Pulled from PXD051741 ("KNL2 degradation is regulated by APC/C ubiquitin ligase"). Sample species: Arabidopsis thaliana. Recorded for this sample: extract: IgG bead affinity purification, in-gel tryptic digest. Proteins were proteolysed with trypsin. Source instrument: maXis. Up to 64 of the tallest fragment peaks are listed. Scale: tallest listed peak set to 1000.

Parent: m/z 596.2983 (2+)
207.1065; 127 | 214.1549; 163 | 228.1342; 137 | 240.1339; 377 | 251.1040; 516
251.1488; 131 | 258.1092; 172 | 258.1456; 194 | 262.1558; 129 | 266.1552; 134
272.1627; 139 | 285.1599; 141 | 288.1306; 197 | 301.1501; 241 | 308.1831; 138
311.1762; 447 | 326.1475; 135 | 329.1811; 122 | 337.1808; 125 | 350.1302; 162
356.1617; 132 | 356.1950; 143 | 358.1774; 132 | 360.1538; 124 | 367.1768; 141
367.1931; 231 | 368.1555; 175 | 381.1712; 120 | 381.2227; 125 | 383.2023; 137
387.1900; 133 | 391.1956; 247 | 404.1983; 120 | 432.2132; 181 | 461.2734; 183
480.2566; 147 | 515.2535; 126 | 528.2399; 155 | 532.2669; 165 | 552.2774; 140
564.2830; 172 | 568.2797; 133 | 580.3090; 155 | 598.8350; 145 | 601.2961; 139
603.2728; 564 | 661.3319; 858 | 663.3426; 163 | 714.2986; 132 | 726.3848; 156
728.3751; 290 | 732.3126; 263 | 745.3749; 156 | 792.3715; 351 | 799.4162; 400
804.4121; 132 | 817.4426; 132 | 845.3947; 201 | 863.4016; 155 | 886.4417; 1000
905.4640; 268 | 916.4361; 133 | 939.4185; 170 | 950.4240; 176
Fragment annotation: 886.4417: y(8)-CH4SO+ | 661.3319: y(5)+ | 311.1762: b(4)-H2O+ | 799.4162: y(7)-CH4SO+ | 792.3715: y(6)+ | 728.3751: y(6)-CH4SO+ | 845.3947: y(7)-H2O+ | 432.2132: y(7)++ | 564.2830: y(4)+ | 214.1549: a(3)+ | 863.4016: y(7)+ | 329.1811: b(4)+
Peptide: AAVSAMPELM[+15.9949]R
Conf.: high, 90%
Mass error: +2.8 ppm
Matched intensity: 32%
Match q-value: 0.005